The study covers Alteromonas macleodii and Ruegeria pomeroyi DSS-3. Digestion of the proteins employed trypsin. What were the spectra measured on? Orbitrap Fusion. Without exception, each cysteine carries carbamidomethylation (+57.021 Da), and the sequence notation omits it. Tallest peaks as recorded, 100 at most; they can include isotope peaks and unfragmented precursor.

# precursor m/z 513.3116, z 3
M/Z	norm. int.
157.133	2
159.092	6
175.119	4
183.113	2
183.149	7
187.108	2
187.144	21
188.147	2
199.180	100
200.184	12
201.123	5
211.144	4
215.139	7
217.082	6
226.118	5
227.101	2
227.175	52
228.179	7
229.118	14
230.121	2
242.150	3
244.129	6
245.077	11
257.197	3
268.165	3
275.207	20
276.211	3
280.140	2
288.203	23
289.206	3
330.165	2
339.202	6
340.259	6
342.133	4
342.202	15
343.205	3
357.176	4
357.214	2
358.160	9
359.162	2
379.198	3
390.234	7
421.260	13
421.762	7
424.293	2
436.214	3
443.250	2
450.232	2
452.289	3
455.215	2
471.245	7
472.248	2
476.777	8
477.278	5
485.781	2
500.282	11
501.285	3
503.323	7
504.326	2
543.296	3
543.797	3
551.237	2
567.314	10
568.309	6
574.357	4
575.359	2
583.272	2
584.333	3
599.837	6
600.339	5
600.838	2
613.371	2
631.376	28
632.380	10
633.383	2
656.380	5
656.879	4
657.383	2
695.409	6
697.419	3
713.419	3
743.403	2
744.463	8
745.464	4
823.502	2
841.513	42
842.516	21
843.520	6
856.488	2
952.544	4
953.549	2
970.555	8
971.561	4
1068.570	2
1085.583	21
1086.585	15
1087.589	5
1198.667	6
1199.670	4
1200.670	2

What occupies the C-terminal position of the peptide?
Lysine (K).

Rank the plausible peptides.
LLLLDEPLGALDKK
Confidence: 0.99

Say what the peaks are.
| m/z | ion |
|---|---|
| 183.149 | internal PL-CO |
| 187.108 | y3-NH3²⁺ |
| 199.180 | a2 |
| 200.184 | a2 isotope |
| 201.123 | internal LD-CO |
| 211.144 | internal PL |
| 217.082 | internal DE-CO |
| 227.101 | internal EP |
| 227.175 | b2 |
| 228.179 | b2 isotope |
| 229.118 | internal LD |
| 230.121 | internal LD isotope |
| 242.150 | internal LGA |
| 244.129 | internal DK |
| 245.077 | internal DE |
| 257.197 | y2-H2O |
| 268.165 | internal PLG |
| 275.207 | y2 |
| 276.211 | y2 isotope |
| 339.202 | internal PLGA |
| 340.259 | b3 |
| 342.202 | internal LLD |
| 343.205 | internal LLD isotope |
| 357.176 | internal GALD |
| 357.214 | internal LDK |
| 358.160 | internal LDE |
| 359.162 | internal LDE isotope |
| 390.234 | y3 |
| 421.260 | y8²⁺ |
| 421.762 | y8²⁺ isotope |
| 452.289 | internal PLGAL |
| 455.215 | internal LDEP |
| 471.245 | internal LLDE |
| 472.248 | internal LLDE isotope |
| 476.777 | y9-H2O²⁺ |
| 477.278 | y9-H2O²⁺ isotope |
| 485.781 | y9²⁺ |
| 503.323 | y4 |
| 504.326 | y4 isotope |
| 543.296 | y10²⁺ |
| 543.797 | y10²⁺ isotope |
| 567.314 | internal PLGALD |
| 574.357 | y5 |
| 575.359 | y5 isotope |
| 599.837 | y11²⁺ |
| 600.339 | y11²⁺ isotope |
| 600.838 | y11²⁺ 2nd isotope |
| 613.371 | y6-H2O |
| 631.376 | y6 |
| 632.380 | y6 isotope |
| 633.383 | y6 2nd isotope |
| 656.380 | y12²⁺ |
| 656.879 | y12²⁺ isotope |
| 657.383 | y12²⁺ 2nd isotope |
| 697.419 | b6 |
| 744.463 | y7 |
| 745.464 | y7 isotope |
| 823.502 | y8-H2O |
| 841.513 | y8 |
| 842.516 | y8 isotope |
| 843.520 | y8 2nd isotope |
| 952.544 | y9-H2O |
| 953.549 | y9-H2O isotope |
| 970.555 | y9 |
| 971.561 | y9 isotope |
| 1085.583 | y10 |
| 1086.585 | y10 isotope |
| 1087.589 | y10 2nd isotope |
| 1198.667 | y11 |
| 1199.670 | y11 isotope |
| 1200.670 | y11 2nd isotope |

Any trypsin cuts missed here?
Cleavage was missed after K13, for a total of 1.